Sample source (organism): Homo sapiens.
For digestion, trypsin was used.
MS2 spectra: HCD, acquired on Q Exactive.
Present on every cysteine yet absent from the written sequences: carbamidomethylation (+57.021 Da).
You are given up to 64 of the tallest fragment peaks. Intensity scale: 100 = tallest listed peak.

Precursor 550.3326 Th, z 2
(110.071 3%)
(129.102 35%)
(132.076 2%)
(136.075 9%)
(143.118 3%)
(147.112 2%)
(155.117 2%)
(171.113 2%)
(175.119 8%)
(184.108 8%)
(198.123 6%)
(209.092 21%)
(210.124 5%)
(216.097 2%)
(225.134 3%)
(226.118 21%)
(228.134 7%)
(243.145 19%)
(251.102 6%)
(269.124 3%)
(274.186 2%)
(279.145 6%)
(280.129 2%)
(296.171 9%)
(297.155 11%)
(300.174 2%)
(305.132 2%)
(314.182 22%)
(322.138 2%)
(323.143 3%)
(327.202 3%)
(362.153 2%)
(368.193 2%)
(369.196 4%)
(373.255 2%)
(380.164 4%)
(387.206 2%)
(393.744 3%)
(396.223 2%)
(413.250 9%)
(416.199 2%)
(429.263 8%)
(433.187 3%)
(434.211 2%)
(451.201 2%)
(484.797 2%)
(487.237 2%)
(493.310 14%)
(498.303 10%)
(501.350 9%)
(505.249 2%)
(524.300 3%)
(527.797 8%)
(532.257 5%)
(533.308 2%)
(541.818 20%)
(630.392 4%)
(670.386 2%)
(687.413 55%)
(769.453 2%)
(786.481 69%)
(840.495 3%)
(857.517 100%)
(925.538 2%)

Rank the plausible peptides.
  NKAVGEKVVR (almost certain)

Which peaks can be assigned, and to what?
175.119 y1 | 274.186 y2 | 373.255 y3 | 501.350 y4 | 630.392 y5 | 687.413 y6 | 786.481 y7 | 393.744 y7++ | 857.517 y8 | 429.263 y8++ | 493.310 y9++ | 243.145 b2 | 314.182 b3 | 413.250 b4 | 925.538 b9 | 670.386 y6-NH3 | 769.453 y7-NH3 | 840.495 y8-NH3 | 484.797 y9-NH3++ | 225.134 b2-H2O | 226.118 b2-NH3 | 296.171 b3-H2O | 297.155 b3-NH3 | 396.223 b4-NH3 | 541.818 p-NH3++ | 143.118 internal AV-CO | 171.113 internal AV | 228.134 internal AVG

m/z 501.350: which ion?
The m/z 501.350 peak is y4, meaning the last 4 residues (KVVR), charge 1+.

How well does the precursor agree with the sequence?
The deviation from the calculated m/z of 550.3327 is -0.3 ppm.

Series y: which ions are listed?
y1, y2, y3, y4, y5, y6, y7, y8 and y9.